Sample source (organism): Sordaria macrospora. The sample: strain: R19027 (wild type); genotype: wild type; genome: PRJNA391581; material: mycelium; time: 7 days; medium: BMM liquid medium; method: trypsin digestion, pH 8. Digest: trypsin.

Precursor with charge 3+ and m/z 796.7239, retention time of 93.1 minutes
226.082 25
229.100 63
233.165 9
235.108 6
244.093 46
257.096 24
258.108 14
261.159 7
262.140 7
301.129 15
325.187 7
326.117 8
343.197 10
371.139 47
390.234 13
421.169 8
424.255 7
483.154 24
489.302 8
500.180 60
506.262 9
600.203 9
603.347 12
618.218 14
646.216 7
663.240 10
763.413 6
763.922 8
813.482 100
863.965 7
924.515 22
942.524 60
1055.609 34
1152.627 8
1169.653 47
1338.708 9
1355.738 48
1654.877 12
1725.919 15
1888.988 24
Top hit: C[Pyro-carbamidomethyl]INEYAEGIWNIEPLNVKDK 75%; else something else 25%
Ions assigned:
| m/z | ion |
|---|---|
| 226.082 | internal NE-18 |
| 229.100 | a_2 |
| 235.108 | internal YA |
| 244.093 | internal NE |
| 257.096 | b_2 |
| 258.108 | internal AEG |
| 262.140 | y_2 |
| 301.129 | internal WN |
| 325.187 | internal PLN |
| 343.197 | internal VKD |
| 371.139 | b_3 |
| 390.234 | y_3 |
| 421.169 | internal YAEG |
| 424.255 | internal PLNV |
| 483.154 | b_4-17 |
| 489.302 | y_4 |
| 500.180 | b_4 |
| 603.347 | y_5 |
| 646.216 | b_5-17 |
| 663.240 | b_5 |
| 813.482 | y_7 |
| 924.515 | y_8-18 |
| 942.524 | y_8 |
| 1055.609 | y_9 |
| 1152.627 | y_10-17 |
| 1169.653 | y_10 |
| 1338.708 | y_11-17 |
| 1355.738 | y_11 |
| 1654.877 | y_14 |
| 1725.919 | y_15 |
| 1888.988 | y_16 |